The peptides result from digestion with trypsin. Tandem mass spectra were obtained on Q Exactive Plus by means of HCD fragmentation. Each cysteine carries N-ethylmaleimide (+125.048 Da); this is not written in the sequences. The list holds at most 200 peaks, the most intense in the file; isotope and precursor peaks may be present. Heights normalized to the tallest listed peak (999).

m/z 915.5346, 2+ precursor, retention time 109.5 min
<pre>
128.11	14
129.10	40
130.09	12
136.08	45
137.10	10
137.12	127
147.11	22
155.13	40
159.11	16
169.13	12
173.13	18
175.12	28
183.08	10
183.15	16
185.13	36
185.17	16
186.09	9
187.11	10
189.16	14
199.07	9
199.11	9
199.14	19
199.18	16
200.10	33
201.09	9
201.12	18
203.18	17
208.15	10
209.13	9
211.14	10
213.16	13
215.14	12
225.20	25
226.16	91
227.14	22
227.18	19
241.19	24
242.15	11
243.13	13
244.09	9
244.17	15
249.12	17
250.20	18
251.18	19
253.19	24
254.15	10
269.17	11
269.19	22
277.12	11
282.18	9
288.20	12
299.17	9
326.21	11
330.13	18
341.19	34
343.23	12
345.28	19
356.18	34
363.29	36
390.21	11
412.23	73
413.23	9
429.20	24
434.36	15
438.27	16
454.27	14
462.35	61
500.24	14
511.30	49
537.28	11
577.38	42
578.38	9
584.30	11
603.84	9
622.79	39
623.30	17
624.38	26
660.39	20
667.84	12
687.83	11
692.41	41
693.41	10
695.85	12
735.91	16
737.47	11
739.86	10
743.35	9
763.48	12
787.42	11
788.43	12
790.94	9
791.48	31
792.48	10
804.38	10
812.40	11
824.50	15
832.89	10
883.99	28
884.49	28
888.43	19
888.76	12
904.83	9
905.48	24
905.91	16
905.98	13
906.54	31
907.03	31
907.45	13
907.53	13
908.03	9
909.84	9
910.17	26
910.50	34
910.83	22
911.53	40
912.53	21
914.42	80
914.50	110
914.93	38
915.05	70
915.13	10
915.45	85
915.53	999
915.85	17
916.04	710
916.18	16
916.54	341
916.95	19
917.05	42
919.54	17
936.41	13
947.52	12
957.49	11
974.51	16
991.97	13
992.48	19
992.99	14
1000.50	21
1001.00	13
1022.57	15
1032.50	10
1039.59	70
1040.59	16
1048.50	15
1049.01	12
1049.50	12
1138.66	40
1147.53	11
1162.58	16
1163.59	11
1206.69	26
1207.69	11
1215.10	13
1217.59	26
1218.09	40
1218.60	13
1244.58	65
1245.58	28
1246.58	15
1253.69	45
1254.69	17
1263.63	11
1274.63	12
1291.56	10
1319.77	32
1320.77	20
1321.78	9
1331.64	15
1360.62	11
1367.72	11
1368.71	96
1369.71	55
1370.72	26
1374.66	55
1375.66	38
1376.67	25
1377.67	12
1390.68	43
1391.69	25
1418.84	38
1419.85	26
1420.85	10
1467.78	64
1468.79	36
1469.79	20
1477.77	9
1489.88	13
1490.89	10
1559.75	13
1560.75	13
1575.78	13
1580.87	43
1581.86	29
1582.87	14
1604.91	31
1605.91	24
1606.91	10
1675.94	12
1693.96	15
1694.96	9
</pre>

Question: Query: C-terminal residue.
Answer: Lysine (K)

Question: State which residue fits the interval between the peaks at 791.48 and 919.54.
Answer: The residue mass of glutamine (Q) is 128.06, which matches the gap of 128.06.

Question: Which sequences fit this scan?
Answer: K[Label:13C(6)15N(2)]LLVDDVQSSLLVADAK[Label:13C(6)15N(2)] - 99%

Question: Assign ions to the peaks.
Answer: y1-H2O 137.12, y1 155.13, internal SL-CO 173.13, internal LV-CO 185.17, internal LL-CO 199.18, internal SL 201.12, y2-H2O 208.15, internal LV 213.16, y2 226.16, internal LL 227.18, b2 250.20, internal VDD 330.13, y3 341.19, b3-H2O 345.28, b3 363.29, y4 412.23, y4 isotope 413.23, internal VDDV 429.20, a4 434.36, b4 462.35, y5 511.30, b5 577.38, b5 isotope 578.38, b11++ 603.84, y6 624.38, b12++ 660.39, b6 692.41, b6 isotope 693.41, y7 737.47, a7 763.48, y15++ 790.94, b7 791.48, b7 isotope 792.48, y8 824.50, y9 911.53, y9 isotope 912.53, prec++ 915.53, prec++ isotope 916.04, prec++ 2nd isotope 916.54, prec++ 3rd isotope 917.05, b8 919.54, y10-NH3 1022.57, y10 1039.59, y10 isotope 1040.59, y11 1138.66, b11 1206.69, b11 isotope 1207.69, y12 1253.69, y12 isotope 1254.69, b12 1319.77, b12 isotope 1320.77, b12 2nd isotope 1321.78, y13 1368.71, y13 isotope 1369.71, y13 2nd isotope 1370.72, b13 1418.84, b13 isotope 1419.85, b13 2nd isotope 1420.85, y14 1467.78, y14 isotope 1468.79, y14 2nd isotope 1469.79, b14 1489.88, b14 isotope 1490.89, y15 1580.87, y15 isotope 1581.86, y15 2nd isotope 1582.87, b15 1604.91, b15 isotope 1605.91, b15 2nd isotope 1606.91, b16 1675.94, y16 1693.96, y16 isotope 1694.96

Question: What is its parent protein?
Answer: Nucleolar protein 58 (nop5, Q9VM69), residues 78 to 94; it is shared, with other genes numbering 1.

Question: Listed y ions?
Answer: y1, y2, y3, y4, y5, y6, y7, y8, y9, y10, y11, y12, y13, y14, y15 and y16.